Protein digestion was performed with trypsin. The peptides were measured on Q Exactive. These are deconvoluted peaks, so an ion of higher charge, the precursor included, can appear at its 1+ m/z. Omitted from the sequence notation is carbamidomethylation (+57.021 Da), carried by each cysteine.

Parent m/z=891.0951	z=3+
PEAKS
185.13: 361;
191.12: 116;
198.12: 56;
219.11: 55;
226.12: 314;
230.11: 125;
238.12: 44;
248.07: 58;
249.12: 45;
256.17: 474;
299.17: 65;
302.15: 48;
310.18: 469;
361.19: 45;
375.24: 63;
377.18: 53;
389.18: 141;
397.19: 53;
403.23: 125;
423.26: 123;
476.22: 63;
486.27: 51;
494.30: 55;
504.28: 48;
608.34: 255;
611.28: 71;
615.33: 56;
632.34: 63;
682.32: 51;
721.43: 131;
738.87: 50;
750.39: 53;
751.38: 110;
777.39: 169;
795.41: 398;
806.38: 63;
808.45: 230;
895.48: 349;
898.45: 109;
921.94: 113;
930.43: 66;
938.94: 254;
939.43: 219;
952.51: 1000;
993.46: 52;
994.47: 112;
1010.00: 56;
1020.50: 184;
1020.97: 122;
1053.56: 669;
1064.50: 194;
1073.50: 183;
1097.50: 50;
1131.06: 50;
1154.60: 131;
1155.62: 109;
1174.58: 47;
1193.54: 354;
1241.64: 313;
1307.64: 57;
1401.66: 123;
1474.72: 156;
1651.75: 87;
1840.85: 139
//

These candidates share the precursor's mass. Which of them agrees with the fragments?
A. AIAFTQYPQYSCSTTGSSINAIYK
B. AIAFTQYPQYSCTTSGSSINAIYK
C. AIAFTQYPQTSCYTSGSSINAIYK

AIAFTQYPQYSCSTTGSSINAIYK, choice A. Matched b and y ions stand at 21 for A, 19 for B and 17 for C.

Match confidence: 99%
Interpreted peaks:
185.13  b2
191.12  internal-AF-CO
198.12  internal-PQ-CO
219.11  internal-AF
226.12  internal-PQ
230.11  internal-TQ
248.07  internal-SC
249.12  internal-FT
256.17  b3
299.17  internal-INA
310.18  y2
375.24  a4
377.18  internal-FTQ
389.18  internal-QYP
403.23  b4
423.26  y3
476.22  internal-PQYS
486.27  b5-H2O
494.30  y4
504.28  b5
608.34  y5
632.34  b6
721.43  y6
777.39  b7-H2O
795.41  b7
808.45  y7
895.48  y8
930.43  y17-NH3++
938.94  y17++
952.51  y9
1020.50  b9
1053.56  y10
1154.60  y11
1241.64  y12
1401.66  y13
1651.75  y15